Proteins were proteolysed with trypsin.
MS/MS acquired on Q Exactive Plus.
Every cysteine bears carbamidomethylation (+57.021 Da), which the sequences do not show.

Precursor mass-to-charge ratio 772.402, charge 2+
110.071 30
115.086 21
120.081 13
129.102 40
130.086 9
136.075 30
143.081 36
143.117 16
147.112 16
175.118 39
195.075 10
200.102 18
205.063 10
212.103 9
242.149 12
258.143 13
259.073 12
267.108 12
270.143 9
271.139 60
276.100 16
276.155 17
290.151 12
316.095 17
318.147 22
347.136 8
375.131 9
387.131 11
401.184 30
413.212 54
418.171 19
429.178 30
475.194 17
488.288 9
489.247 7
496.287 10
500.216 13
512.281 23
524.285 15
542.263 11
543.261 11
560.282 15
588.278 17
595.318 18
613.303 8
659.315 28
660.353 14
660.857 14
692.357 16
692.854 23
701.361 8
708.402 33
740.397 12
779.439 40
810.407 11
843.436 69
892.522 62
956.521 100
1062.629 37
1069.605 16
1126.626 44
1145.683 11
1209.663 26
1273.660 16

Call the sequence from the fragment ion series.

Given a precursor m/z of 772.402 and a charge of 2+, the neutral mass equals 1542.789 Da.

y ions in order from the C-terminus, measured from water plus a proton (19.018):
y1 147.112: +128.094 = K
y2 276.155: +129.043 = E
y3 413.212: +137.057 = H
y4 512.281: +99.069 = V
y5 659.315: +147.034 = M(+15.99)
y7 843.436: +184.121 = a gap, perhaps A + L/I
y8 956.521: +113.085 = L/I
y9 1069.605: +113.084 = L/I
y10 1126.626: +57.021 = G
y11 1273.660: +147.034 = M(+15.99)
The whole peptide (MH+) lies 270.14 above the last y ion, matching a gap, perhaps N + R

b series, read from the N-terminus, beginning at a proton (1.007):
b2 143.081: +142.074 = a mass that would fit A + A
b3 271.139: +128.058 = Q
b4 418.171: +147.032 = M(+15.99)
b5 475.194: +57.023 = G
b6 588.278: +113.084 = L/I
b7 701.361: +113.083 = L/I

Partial sequence: (142.074 Da)QM[Oxidation]GLL(184.121 Da)M[Oxidation]VHEK. L is written for L/I.

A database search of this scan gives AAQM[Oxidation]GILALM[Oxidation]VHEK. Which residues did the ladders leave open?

142.074 Da is AA, whose residues add up to 142.074.
184.121 Da is AL, whose residues add up to 184.121.
The whole peptide comes to 1542.790 Da, against 1542.789 measured.

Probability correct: 0.99
Explained peaks: y1 (147.112) | y2 (276.155) | y3 (413.212) | y4 (512.281) | y5 (659.315) | y7 (843.436) | y8 (956.521) | y9 (1069.605) | y10 (1126.626) | y11 (1273.660) | b2 (143.081) | b3 (271.139) | b4 (418.171) | b5 (475.194) | b6 (588.278) | b7 (701.361) | y1-H2O (129.102) | y1-NH3 (130.086) | y2-H2O (258.143) | y5-CH4SO (595.318) | y6-CH4SO (708.402) | y7-CH4SO (779.439) | y8-CH4SO (892.522) | y10-CH4SO (1062.629) | y11-CH4SO (1209.663) | y12-H2O++ (692.357) | y12-NH3++ (692.854) | a2 (115.086) | a6 (560.282) | prec-CH4SO++ (740.397) | internal AQ (200.102) | internal M[Oxidation]G (205.063) | internal HE (267.108) | internal QM[Oxidation] (276.100) | internal M[Oxidation]GI (318.147) | internal AQM[Oxidation] (347.136) | Imm-H (110.071)